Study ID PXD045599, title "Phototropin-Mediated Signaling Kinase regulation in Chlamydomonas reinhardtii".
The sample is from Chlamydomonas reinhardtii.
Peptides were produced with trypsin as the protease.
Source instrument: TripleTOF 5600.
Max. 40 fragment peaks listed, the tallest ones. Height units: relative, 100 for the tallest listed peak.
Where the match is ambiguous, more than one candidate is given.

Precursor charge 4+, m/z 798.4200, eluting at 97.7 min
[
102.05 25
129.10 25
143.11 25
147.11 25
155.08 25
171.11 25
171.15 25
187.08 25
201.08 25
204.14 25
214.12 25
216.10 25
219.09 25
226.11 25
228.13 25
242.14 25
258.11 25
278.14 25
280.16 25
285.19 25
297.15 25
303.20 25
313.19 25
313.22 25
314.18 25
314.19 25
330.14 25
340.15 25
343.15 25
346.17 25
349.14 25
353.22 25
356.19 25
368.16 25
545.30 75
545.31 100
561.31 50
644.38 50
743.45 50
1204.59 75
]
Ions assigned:
y1 147.11
y3 303.20
y6 545.30
y7 644.38
y8 743.45
y13 1204.59
b5 561.31
y7-NH3²⁺ 314.18
AAA internal 214.12
AEE internal 330.14
Likeliest peptide: VAINYASSAGAAEEVAAAVVAAGGEAM[Oxidation]VVGANVGK, probability 60%; or something unlisted, probability 40%
Measured neutral mass: 3189.651 Da